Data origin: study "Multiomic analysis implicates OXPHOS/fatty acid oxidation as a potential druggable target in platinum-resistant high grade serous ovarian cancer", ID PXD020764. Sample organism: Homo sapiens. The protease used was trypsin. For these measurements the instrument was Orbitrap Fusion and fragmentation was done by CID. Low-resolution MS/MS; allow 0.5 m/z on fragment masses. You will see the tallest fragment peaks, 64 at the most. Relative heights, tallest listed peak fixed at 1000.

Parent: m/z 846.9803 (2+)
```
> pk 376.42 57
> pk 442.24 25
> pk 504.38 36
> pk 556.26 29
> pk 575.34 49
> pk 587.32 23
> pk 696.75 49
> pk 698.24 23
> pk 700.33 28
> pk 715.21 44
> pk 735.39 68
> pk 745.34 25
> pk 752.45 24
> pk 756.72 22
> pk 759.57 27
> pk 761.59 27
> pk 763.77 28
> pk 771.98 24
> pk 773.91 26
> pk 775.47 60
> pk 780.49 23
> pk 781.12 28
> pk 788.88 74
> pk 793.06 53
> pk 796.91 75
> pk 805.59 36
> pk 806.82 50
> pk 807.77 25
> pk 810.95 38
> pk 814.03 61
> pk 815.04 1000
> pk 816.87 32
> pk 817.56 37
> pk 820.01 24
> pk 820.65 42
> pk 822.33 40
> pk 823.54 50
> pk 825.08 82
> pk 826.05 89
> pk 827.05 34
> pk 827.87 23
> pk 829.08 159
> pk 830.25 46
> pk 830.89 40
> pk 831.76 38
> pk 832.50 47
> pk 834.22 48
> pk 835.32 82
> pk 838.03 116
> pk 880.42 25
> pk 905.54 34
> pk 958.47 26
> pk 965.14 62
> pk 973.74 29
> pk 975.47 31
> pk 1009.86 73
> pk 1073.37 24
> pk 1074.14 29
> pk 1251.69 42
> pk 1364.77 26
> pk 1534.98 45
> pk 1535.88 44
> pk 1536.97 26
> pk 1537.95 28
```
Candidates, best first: {"[+229.1629]-VISMQK[+42.0106]GGNMK[+229.1629]": "90%"}
Formula: C67[13C]8H131N17[15N]2O20S2; Theoretical neutral mass: 1691.9468 Da; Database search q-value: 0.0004; Organism: Homo sapiens; Precursor neutral mass: 1691.946 Da; Residues the ladder does not order: S3-Q5, G7-M10
Annotation: 376.42 is y1; 735.39 is y5; 838.03 is precursor-H2O²⁺; 905.54 is y6; 1251.69 is y9; 1364.77 is y10